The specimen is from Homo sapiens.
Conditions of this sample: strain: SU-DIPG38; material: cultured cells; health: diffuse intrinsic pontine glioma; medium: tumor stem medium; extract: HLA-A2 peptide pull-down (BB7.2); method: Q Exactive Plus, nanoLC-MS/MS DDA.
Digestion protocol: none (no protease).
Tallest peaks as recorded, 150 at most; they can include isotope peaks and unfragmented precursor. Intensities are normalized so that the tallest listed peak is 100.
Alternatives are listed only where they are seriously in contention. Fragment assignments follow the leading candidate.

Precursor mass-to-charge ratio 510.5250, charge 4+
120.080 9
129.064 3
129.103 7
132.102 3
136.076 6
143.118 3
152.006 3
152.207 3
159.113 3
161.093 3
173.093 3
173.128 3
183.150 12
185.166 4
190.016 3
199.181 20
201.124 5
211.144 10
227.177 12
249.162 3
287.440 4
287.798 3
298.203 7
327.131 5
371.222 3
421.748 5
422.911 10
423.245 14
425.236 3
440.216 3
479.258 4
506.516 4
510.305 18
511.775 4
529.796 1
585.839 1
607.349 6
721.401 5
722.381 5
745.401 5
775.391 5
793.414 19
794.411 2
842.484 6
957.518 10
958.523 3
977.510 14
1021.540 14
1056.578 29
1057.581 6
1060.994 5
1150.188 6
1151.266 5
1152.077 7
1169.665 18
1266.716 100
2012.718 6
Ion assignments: 1266.716 = y11, 1056.578 = y9, 1169.665 = y10, 423.245 = y11³⁺ isotope, 183.150 = internal LP-CO, 211.144 = internal LP, 957.518 = y8, 422.911 = y11³⁺, 842.484 = y7, 1057.581 = y9 isotope, 327.131 = b3-H2O, 421.748 = y7²⁺, 201.124 = internal SL, 479.258 = y8²⁺, 425.236 = internal PLVD, 440.216 = b4-H2O, 173.128 = internal SL-CO, 371.222 = y6²⁺, 958.523 = y8 isotope, 132.102 = y1
Sequences that fit:
* ETNLDSLPLVDTHSKRTL: 90%
Elemental formula: C87H147N25O31
Calculated monoisotopic mass: 2038.0695 Da
Intensity explained: 52%
Bond coverage: 7 of 17
From protein: Vimentin (VIM, P08670)
Taxon: Homo sapiens
Neutral mass: 2038.071 Da